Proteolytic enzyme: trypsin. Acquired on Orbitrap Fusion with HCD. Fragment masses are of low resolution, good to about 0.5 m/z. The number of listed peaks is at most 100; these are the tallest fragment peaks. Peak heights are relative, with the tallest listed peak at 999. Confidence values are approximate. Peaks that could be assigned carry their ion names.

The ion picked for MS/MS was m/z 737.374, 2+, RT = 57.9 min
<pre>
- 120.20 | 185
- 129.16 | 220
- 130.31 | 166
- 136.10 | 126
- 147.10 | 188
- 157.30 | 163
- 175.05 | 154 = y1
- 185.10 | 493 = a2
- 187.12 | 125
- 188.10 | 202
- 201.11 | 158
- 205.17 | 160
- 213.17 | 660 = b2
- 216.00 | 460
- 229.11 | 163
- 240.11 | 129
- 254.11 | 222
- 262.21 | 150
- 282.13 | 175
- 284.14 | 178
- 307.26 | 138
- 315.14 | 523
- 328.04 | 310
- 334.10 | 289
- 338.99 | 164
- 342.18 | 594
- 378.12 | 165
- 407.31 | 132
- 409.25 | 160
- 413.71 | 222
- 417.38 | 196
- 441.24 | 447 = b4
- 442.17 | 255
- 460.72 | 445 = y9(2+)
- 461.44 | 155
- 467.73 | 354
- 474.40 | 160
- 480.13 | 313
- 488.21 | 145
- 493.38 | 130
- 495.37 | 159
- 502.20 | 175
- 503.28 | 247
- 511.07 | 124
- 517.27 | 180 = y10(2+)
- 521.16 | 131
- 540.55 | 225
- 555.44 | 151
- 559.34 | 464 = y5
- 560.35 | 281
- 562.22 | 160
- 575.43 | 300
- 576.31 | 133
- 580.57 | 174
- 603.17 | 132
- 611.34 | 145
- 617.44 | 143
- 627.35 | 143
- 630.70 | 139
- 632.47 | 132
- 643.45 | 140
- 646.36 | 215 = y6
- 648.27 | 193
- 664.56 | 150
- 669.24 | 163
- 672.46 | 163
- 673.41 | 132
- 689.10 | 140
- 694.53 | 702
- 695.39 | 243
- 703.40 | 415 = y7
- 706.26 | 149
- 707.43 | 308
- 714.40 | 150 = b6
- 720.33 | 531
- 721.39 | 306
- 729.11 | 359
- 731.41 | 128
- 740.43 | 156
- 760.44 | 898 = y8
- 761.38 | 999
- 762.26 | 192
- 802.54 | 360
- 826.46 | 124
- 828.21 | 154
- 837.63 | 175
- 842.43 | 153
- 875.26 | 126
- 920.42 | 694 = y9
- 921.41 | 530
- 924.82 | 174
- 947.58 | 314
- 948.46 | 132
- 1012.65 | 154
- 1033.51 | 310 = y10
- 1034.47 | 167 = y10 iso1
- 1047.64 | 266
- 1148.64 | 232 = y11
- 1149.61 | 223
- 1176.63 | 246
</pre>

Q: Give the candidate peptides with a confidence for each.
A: LVIDLC[Carbamidomethyl]GGSPSEAR
Reliability: 99%